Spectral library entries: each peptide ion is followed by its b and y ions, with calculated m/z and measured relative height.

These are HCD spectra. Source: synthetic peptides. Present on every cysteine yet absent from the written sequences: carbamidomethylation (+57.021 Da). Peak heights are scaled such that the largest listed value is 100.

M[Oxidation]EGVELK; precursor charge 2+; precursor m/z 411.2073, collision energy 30
147.113/83 y1
260.197/100 y2
273.168/2 y5^2
277.085/21 b2
334.107/9 b3
389.239/31 y3
433.175/3 b4
488.308/11 y4
545.329/67 y5
674.372/23 y6

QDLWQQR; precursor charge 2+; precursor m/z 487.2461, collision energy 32
175.119/24 y1
244.093/21 b2
303.178/38 y2
309.161/7 y4^2
357.177/12 b3
365.703/2 y5^2
431.236/96 y3
617.315/100 y4
730.399/58 y5
845.426/25 y6

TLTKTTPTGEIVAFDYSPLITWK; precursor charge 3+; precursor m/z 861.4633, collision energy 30
147.113/8 y1
215.139/24 b2
316.187/4 b3
333.192/18 y2
434.240/55 y3
451.253/2 b9^2
515.774/54 b10^2
545.329/7 b5
547.324/14 y4
572.316/39 b11^2
621.851/13 b12^2
635.329/2 y10^2
646.377/13 b6
657.369/12 b13^2
757.461/54 y6
788.417/7 b15^2
844.493/48 y7
901.499/10 b9
1007.556/50 y8
1018.533/5 b19^2
1019.530/5 y18^2
1030.542/100 b10
1122.583/52 y9
1125.599/12 b21^2
1143.626/40 b11
1242.694/12 b12
1269.651/67 y10
1313.731/10 b13
1340.688/50 y11
1439.757/13 y12

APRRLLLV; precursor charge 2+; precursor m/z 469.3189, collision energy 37
118.086/63 y1
169.097/11 b2
231.170/100 y2
241.153/81 b4^2
297.695/41 b5^2
325.198/11 b3
354.237/74 b6^2
385.274/15 y6^2
410.779/44 b7^2
433.800/44 y7^2
481.299/11 b4
613.440/33 y5
707.468/15 b6
769.541/7 y6

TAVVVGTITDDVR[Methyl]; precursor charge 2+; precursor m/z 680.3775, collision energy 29
173.092/21 b2
189.135/4 y1
272.160/51 b3
288.203/7 y2
371.229/40 b4
403.230/4 y3
470.297/9 b5
495.267/1 y9^2
518.257/2 y4
527.319/2 b6
544.801/2 y10^2
619.305/22 y5
732.389/14 y6
833.436/18 y7
890.458/100 y8
989.526/66 y9
1088.595/26 y10
1187.663/3 y11

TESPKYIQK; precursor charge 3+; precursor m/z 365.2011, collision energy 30
147.113/49 y1
231.098/40 b2
275.171/33 y2
318.130/7 b3
340.211/16 y5^2
388.255/32 y3
388.737/100 y6^2
432.253/71 y7^2
496.774/11 y8^2
551.319/67 y4
679.414/37 y5
776.466/35 y6

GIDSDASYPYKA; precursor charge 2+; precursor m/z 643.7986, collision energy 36
171.113/37 b2
218.150/59 y2
286.140/18 b3
373.172/3 b4
381.213/16 y3
478.266/100 y4
559.236/1 b6
641.329/17 y5
728.361/11 y6
799.398/14 y7
914.425/11 y8
1001.457/10 y9
1116.484/27 y10

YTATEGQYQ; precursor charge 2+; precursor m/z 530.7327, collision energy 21
147.076/100 y1
265.118/18 b2
310.140/86 y2
437.203/11 b4
495.220/20 y4
566.246/15 b5
624.262/11 y5
725.310/12 y6
751.326/36 b7
796.347/16 y7
897.395/18 y8
914.389/38 b8